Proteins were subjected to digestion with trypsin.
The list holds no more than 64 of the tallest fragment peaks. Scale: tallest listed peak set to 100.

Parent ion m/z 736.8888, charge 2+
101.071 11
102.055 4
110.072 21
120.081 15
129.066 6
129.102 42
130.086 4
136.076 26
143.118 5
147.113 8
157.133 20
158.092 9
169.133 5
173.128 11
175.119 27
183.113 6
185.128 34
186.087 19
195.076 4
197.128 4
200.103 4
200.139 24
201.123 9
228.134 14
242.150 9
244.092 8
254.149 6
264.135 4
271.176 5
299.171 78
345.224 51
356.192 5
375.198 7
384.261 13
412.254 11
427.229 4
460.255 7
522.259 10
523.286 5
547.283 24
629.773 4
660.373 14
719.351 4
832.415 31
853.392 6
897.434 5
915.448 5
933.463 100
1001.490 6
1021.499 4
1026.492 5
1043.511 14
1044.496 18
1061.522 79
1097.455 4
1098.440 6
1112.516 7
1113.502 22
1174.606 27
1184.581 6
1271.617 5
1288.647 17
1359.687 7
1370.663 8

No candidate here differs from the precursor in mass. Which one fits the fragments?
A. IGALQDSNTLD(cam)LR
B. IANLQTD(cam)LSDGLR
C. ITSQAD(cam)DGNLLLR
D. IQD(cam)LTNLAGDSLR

The answer is B, IANLQTD(cam)LSDGLR.

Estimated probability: 90%
Assignments: y1 (175.119), y3 (345.224), y4 (460.255), y5 (547.283), y6 (660.373), y7 (832.415), y8 (933.463), y9 (1061.522), y10 (1174.606), y11 (1288.647), y12 (1359.687), b2 (185.128), b3 (299.171), b4 (412.254), y1-NH3 (158.092), y8-H2O (915.448), y9-H2O (1043.511), y9-NH3 (1044.496), y9-H2O++ (522.259), y11-NH3 (1271.617), b5-NH3 (523.286), a2 (157.133), a3 (271.176), a4 (384.261), int LS-CO (173.128), int LS-H2O (183.113), int AN (186.087), int NL-CO (200.139), int LS (201.123), int NL (228.134), int LQ (242.150), int NLQ (356.192), int ANLQ (427.229), imm Q (101.071)